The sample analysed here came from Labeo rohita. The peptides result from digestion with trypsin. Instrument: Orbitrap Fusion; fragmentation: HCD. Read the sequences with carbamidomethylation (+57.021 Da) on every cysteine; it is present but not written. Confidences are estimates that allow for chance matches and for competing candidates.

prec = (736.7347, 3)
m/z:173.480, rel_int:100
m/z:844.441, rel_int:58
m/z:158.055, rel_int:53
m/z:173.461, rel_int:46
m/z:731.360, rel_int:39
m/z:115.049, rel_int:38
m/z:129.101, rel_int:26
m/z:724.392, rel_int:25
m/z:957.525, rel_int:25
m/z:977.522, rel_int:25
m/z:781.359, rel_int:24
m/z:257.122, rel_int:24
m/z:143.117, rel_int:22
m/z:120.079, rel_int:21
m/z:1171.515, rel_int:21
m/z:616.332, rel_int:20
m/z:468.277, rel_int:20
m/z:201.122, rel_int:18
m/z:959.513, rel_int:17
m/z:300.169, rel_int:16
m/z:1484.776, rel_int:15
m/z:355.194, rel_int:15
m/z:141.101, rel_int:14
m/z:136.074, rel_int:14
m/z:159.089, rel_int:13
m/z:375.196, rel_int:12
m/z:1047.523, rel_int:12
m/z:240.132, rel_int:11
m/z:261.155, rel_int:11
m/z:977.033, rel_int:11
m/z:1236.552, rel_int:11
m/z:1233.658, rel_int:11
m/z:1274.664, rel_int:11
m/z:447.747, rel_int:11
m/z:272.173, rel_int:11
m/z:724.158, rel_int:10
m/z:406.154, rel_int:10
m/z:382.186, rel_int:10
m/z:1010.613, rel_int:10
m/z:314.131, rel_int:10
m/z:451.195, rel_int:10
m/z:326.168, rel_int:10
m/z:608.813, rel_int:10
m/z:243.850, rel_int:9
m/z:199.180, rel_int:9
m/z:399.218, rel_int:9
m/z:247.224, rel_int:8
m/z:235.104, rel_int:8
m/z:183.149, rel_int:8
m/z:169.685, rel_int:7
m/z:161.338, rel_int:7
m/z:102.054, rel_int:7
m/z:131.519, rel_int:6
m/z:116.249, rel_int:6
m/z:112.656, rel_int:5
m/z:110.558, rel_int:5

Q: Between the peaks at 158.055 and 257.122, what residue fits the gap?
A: Taking the difference yields 99.067, in agreement with valine (V), residue mass 99.068.

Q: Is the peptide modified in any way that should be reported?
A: Modified: yes (carbamylation on the N-terminus).

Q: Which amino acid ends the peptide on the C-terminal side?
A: K (lysine).

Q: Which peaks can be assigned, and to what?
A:
| m/z | ion |
|---|---|
| 102.05 | imm E |
| 129.10 | y1-H2O |
| 158.06 | b1 |
| 257.12 | b2 |
| 261.16 | y2 |
| 326.17 | VPE internal |
| 355.19 | PEK internal |
| 375.20 | y3 |
| 468.28 | PEKI internal |
| 616.33 | y5 |
| 724.39 | b6 |
| 731.36 | y6 |
| 844.44 | y7 |
| 957.53 | y8 |
| 1274.66 | y11 |
| 1484.78 | y13 |

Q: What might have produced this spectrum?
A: [+43.0058]-NVPEKIPLDTTLLDLQNNK
Reliability: fairly confident, 90%
Other candidates: n/a